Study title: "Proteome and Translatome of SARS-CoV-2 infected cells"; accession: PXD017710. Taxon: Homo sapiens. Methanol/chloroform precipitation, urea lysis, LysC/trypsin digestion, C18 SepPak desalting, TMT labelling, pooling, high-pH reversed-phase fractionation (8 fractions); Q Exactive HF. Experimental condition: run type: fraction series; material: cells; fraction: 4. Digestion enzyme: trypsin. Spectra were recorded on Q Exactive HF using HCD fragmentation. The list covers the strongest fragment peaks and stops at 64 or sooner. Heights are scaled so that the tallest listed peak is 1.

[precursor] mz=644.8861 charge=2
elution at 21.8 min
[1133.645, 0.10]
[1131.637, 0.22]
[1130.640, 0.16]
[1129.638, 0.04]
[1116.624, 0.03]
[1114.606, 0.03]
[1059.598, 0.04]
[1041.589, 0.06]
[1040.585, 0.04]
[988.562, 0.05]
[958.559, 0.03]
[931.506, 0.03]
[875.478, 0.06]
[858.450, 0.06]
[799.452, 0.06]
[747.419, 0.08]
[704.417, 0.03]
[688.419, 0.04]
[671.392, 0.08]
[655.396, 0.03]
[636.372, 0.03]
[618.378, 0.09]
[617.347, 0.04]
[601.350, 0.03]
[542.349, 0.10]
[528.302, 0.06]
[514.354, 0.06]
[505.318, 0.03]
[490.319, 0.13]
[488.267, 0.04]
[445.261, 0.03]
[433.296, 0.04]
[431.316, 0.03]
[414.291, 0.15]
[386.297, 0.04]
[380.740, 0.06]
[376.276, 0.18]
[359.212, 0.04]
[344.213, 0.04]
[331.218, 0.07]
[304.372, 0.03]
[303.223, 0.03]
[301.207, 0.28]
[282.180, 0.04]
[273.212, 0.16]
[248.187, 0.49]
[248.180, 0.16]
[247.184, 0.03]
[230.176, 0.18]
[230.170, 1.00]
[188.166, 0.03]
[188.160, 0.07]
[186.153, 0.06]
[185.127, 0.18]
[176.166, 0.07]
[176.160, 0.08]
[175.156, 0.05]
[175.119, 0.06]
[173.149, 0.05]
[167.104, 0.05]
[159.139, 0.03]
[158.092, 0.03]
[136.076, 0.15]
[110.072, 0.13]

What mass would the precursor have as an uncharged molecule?
1287.758 Da; that is (m/z − 1.00728) times 2.

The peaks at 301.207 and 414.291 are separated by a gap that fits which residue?
Taking the difference yields 113.084, in agreement with leucine or isoleucine (L/I), residue mass 113.084.

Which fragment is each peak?
230.170 = whole tag, 273.212 = a1, 301.207 = b1, 376.276 = y1, 386.297 = a2, 414.291 = b2, 433.296 = y2, 490.319 = y3, 514.354 = a3, 542.349 = b3, 601.350 = y4-NH3, 618.378 = y4, 636.372 = prec-NH3++, 671.392 = b4, 747.419 = y5, 799.452 = b5, 858.450 = y6-NH3, 875.478 = y6, 988.562 = y7

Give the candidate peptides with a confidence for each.
(tmt)-ALQEQGGK(tmt)
Reliability: 99%
Also possible: none found

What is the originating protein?
Protein Hook homolog 2 (HOOK2, Q96ED9), residues 523 to 530.

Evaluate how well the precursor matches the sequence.
The expected m/z is 644.8849, making the error +1.9 ppm.

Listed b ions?
b1, b2, b3, b4 and b5.